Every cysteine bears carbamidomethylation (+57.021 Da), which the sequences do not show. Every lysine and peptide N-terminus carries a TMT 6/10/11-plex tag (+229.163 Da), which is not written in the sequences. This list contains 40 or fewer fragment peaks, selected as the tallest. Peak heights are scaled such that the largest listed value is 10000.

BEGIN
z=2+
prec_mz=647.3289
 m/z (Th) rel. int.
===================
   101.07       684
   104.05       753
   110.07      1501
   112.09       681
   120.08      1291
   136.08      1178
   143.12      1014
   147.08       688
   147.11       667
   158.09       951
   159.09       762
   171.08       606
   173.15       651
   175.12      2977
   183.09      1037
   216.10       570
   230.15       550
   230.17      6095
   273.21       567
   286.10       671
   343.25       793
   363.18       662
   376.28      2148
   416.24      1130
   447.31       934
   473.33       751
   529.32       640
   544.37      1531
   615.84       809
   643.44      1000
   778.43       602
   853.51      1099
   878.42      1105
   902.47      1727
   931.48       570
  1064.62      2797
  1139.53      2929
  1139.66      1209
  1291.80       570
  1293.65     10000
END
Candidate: ADLLCEMGR - 98%
Mods: only the fixed ones | Formula: C50[13C]4H93N14[15N]O17S2 | Monoisotopic mass: 1292.6420 Da | Explained intensity: 46% | Bonds covered: 4 of 8 | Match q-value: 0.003 | Organism: Cupriavidus necator | Termini: one end was not made by the enzyme | Stretches of unproven order: A1-D2, L4-E6, M7-G8
Fragment annotation: 104.05 imm(M) | 112.09 imm(R-17) | 158.09 y1-17 | 175.12 y1 | 230.17 tag ion | 273.21 a1 | 363.18 y3 | 416.24 b2 | 529.32 b3 | 878.42 y7 | 931.48 b6 | 1293.65 p

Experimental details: Organism: Cupriavidus necator H16. Proteins were digested with trypsin. The instrument was Q Exactive. The software merged each recognised isotope cluster into one peak at charge 1.